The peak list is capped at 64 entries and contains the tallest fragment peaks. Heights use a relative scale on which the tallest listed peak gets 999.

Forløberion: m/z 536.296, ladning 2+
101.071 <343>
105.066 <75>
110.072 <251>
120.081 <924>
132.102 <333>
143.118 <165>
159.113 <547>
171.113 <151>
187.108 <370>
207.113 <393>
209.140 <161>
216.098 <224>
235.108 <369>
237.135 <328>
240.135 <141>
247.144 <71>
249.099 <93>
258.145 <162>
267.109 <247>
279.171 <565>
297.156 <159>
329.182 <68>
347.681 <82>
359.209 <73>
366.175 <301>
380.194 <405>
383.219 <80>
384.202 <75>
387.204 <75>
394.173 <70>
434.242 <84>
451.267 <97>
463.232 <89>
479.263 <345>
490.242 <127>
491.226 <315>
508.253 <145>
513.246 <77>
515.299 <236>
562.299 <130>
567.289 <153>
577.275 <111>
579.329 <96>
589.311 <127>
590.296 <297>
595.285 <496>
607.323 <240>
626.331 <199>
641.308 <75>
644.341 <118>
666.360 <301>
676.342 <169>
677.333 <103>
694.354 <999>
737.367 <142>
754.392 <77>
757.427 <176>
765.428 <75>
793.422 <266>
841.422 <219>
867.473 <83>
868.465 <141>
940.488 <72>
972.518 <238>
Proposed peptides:
* VSQLEHVFI (firm)
Chemical formula: C50H78N12O14 | Theoretical neutral mass: 1070.5760 Da | Matched intensity: 67% | Order taken from the database: none
Fragment matches:
132.10: y1
279.17: y2
515.30: y4
644.34: y5
757.43: y6
972.52: y8
187.11: b2
694.35: b6
347.68: b6²⁺
793.42: b7
940.49: b8
626.33: y5-H2O
867.47: y7-H2O
868.47: y7-NH3
434.24: y7-H2O²⁺
297.16: b3-H2O
676.34: b6-H2O
677.33: b6-NH3
159.11: a2
666.36: a6
765.43: a7
209.14: internal-HV-CO
216.10: internal-SQ
237.14: internal-HV
247.14: internal-VF
249.10: internal-EH-H2O
267.11: internal-EH
329.18: internal-SQL
366.18: internal-EHV
380.19: internal-LEH
384.20: internal-HVF
479.26: internal-LEHV
508.25: internal-QLEH
513.25: internal-EHVF
101.07: imm. Q
110.07: imm. H
120.08: imm. F

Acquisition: Sampled organism(s): Arabidopsis thaliana. Sample details: strain: T87 cell line; material: cultured cells; genotype: stably expressing 3xFLAG-10xHis-NRPE1 and GFP; extract: anti-FLAG affinity purified Pol V complex; medium: JPL3 medium. Enzyme used for proteolysis: trypsin. Instrument used: Q Exactive. Fragmentation used: HCD.